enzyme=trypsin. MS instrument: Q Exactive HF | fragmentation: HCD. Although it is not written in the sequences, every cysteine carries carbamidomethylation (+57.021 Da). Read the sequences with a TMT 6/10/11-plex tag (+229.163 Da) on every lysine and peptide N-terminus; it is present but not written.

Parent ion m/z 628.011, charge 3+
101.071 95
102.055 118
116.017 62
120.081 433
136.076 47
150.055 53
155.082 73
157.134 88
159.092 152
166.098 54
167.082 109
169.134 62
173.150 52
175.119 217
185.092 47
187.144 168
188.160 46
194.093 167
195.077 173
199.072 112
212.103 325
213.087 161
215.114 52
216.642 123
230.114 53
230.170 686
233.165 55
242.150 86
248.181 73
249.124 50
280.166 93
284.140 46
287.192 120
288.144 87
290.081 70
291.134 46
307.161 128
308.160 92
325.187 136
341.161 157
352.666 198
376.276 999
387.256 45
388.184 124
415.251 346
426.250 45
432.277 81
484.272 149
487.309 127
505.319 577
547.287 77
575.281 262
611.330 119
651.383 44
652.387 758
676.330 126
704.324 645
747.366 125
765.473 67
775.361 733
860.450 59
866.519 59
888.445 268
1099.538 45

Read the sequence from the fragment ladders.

For the precursor at m/z 628.011 in charge state 3+, the neutral mass is 1881.011 Da.

Stepping through the y ions from the C-terminus, beginning from water plus a proton (19.018):
y1 376.276: +357.258 = K(+229.16)
y2 505.319: +129.043 = E
y3 652.387: +147.068 = F
y4 765.473: +113.086 = L/I
y5 866.519: +101.046 = T
From: last y ion; to: whole peptide (MH+); difference: 1015.50 = a gap of unknown composition

b series from the N-terminal end, starting value H+ (1.007):
b1 287.192: +286.185 = G with the terminal +229.16
b2 415.251: +128.059 = Q
b3 575.281: +160.030 = C(+57.02)
b4 704.324: +129.043 = E
b5 775.361: +71.037 = A
b6 888.445: +113.084 = L/I

Joining the ladders at b 888.445 and y 866.519: 128.06 = Q

The matching peptide is GQCEALQTLFEK; 1881.007 Da is its calculated mass. The mass differences alone cannot distinguish L from I.

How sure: 0.99
Annotation: 376.276: y1 +K, 505.319: y2 +E, 652.387: y3 +F, 765.473: y4 +L, 866.519: y5 +T, 287.192: b1 +G, 415.251: b2 +Q, 575.281: b3 +C, 704.324: b4 +E, 775.361: b5 +A, 888.445: b6 +L, 487.309: y2-H2O, 1099.538: b8-H2O, 387.256: a2, 547.287: a3, 676.330: a4, 747.366: a5, 860.450: a6, 212.103: internal QT-H2O, 230.114: internal QT, 242.150: internal LQ, 290.081: internal CE, 101.071: imm. Q, 102.055: imm. E, 120.081: imm. F, 230.170: cleaved tag